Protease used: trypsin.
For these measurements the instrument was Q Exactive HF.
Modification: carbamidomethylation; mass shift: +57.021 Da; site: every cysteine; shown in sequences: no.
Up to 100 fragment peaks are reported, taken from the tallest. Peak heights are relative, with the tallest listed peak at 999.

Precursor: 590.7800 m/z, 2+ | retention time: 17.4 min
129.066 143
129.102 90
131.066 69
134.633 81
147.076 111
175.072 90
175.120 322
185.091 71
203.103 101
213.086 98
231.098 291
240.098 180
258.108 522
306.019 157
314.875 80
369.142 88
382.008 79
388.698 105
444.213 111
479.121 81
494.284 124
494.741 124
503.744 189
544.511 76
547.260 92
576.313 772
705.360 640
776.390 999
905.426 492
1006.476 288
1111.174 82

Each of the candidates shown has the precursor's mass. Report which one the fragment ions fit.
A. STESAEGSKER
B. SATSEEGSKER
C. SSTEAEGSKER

The answer is SSTEAEGSKER, option C. b and y ions matched: 6 for A, 4 for B and 10 for C.

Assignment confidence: 90%
Explained peaks: 147.076 (a2); 175.072 (b2); 175.120 (y1); 203.103 (int(TE-CO)); 213.086 (int(TE-H2O)); 231.098 (int(TE)); 258.108 (b3-H2O); 388.698 (y7++); 444.213 (y8-H2O++); 494.741 (y9-H2O++); 503.744 (y9++); 547.260 (y10++); 576.313 (y5); 705.360 (y6); 776.390 (y7); 905.426 (y8); 1006.476 (y9)